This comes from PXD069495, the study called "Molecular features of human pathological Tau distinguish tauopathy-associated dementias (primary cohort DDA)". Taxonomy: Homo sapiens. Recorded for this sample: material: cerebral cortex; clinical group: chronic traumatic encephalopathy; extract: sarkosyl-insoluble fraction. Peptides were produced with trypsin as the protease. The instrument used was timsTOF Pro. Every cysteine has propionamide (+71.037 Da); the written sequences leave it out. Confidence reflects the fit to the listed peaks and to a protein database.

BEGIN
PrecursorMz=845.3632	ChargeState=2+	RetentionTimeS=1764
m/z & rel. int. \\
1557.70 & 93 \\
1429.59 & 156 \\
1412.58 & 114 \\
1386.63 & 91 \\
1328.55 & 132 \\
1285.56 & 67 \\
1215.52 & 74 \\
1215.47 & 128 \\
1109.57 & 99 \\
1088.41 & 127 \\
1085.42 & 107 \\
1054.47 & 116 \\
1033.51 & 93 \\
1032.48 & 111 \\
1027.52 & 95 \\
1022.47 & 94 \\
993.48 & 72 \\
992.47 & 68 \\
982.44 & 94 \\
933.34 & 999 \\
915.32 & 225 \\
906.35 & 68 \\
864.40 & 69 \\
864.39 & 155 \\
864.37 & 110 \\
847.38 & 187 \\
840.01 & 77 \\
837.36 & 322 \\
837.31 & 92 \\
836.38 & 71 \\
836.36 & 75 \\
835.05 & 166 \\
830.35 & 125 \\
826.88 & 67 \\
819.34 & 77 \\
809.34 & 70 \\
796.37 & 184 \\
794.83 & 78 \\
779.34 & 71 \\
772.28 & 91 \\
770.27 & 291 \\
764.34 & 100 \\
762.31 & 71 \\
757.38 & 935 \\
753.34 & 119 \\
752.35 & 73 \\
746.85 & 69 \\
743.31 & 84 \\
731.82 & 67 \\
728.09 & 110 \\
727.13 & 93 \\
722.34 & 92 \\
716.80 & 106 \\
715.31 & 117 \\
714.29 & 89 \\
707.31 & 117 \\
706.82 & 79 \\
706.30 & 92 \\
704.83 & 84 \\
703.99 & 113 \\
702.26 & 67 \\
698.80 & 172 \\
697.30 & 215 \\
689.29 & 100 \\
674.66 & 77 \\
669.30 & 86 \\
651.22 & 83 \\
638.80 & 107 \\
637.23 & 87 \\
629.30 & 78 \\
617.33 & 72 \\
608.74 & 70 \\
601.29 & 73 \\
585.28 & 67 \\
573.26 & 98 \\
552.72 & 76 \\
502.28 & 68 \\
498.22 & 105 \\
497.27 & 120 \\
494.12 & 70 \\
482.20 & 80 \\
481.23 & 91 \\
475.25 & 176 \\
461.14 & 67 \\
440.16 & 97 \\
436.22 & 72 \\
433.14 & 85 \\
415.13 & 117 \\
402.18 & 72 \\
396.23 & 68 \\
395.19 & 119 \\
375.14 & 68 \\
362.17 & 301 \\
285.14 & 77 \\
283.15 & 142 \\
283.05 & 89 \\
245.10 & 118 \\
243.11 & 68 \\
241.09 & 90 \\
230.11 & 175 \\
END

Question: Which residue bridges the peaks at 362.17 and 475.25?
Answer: The separation is 113.08, consistent with leucine or isoleucine (L/I) at residue mass 113.08.

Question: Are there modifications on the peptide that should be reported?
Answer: No modification to report.

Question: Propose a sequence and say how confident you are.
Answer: EECEHAYPGQITQN (confidence 99%)

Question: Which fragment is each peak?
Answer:
mz,ion
362.17,y3
475.25,y4
757.38,y7
629.30,y11(2+)
433.14,b3
770.27,b6
933.34,b7
1215.47,b10
1328.55,b11
1429.59,b12
715.31,b12(2+)
779.34,b13(2+)
243.11,y2-H2O
707.31,y12-H2O(2+)
241.09,b2-H2O
415.13,b3-H2O
915.32,b7-H2O
1412.58,b12-NH3
706.30,b12-H2O(2+)
836.36,prec-H2O(2+)
497.27,int. PGQIT